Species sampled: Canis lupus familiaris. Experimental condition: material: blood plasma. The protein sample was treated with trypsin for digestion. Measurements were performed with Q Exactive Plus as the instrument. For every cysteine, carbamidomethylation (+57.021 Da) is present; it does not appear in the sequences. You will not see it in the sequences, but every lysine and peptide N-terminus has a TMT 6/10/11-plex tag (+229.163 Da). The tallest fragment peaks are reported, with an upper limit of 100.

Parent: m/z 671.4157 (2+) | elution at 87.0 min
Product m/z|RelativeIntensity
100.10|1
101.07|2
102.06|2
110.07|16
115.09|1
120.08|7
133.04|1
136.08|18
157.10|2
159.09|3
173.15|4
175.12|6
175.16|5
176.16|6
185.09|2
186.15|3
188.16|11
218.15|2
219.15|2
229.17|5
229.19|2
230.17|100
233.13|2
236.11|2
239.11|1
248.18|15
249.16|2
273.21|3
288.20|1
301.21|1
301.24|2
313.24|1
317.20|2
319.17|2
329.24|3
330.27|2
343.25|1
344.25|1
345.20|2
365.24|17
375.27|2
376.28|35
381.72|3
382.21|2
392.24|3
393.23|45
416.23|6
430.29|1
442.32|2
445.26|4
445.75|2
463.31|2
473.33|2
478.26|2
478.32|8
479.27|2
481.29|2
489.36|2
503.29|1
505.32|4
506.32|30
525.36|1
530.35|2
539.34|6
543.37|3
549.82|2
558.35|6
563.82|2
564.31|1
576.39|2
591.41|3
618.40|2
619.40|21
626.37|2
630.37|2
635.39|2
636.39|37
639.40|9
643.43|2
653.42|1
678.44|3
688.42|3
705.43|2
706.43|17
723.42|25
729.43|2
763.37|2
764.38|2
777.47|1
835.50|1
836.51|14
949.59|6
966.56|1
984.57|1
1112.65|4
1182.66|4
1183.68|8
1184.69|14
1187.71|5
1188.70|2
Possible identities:
1) YILSPYK	0.99
Calculated monoisotopic mass: 1340.8110 Da
Mass error: +4.4 ppm
Explained intensity: 61%
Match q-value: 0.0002
Neutral mass: 1340.817 Da
Stretches of unproven order: none
Identified fragments: immonium Y = 136.08 | SP-28 internal = 157.10 | SP internal = 185.09 | whole tag = 230.17 | a1 = 365.24 | y1 = 376.28 | b1 = 393.23 | a2 = 478.32 | b2 = 506.32 | y2 = 539.34 | a3 = 591.41 | b3 = 619.40 | y3 = 636.39 | a4 = 678.44 | b4-18 = 688.42 | b4 = 706.43 | y4 = 723.42 | y5 = 836.51 | y6 = 949.59 | b6 = 966.56